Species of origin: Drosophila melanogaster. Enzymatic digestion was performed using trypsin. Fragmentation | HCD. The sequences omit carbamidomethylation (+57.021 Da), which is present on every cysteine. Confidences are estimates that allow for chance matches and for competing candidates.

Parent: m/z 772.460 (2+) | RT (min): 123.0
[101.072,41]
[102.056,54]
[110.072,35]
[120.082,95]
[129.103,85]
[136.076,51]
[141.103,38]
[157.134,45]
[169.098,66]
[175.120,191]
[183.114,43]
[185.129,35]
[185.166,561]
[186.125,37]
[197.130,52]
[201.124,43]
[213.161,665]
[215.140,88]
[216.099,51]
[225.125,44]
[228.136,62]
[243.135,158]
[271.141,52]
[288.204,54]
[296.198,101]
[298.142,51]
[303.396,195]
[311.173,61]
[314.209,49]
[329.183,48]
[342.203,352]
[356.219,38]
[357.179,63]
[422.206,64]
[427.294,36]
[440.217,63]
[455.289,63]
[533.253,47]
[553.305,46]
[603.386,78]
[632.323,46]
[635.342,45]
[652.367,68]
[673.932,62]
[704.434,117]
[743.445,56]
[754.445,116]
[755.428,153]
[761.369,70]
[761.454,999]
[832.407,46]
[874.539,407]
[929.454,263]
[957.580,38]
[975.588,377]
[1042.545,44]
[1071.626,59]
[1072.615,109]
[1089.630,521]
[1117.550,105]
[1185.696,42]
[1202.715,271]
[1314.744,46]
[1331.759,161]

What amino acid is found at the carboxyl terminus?
R, that is, arginine.

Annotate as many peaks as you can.
* 175.120 = y1+ +R
* 288.204 = y2+ +L
* 603.386 = y5+ +TTL
* 704.434 = y6+ +T
* 761.454 = y7+ +G
* 874.539 = y8+ +I
* 975.588 = y9+ +T
* 1089.630 = y10+ +N
* 1202.715 = y11+ +L
* 1331.759 = y12+ +E
* 213.161 = b2+ +VL
* 342.203 = b3+ +E
* 455.289 = b4+ +L
* 743.445 = y7-H2O+
* 957.580 = y9-H2O+
* 1071.626 = y10-H2O+
* 1185.696 = y11-NH3+
* 652.367 = b6-H2O+
* 185.166 = a2+
* 314.209 = a3+
* 427.294 = a4+
* 197.130 = int. TI-H2O
* 215.140 = int. TI
* 216.099 = int. NT
* 225.125 = int. LE-H2O
* 228.136 = int. LN
* 243.135 = int. LE
* 311.173 = int. LNT-H2O
* 329.183 = int. LNT
* 356.219 = int. LEL
* 357.179 = int. ELN
* 102.056 = immonium E

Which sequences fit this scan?
1) VLELNTIGTTTLLR 99%

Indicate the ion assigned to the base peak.
m/z 761.454: y7+, the last 7 residues (GTTTLLR), charge 1+.

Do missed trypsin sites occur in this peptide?
Zero.

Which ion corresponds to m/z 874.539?
m/z 874.539: y8+, the last 8 residues (IGTTTLLR), charge 1+.

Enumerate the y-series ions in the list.
y1, y2, y5, y6, y7, y8, y9, y10, y11 and y12.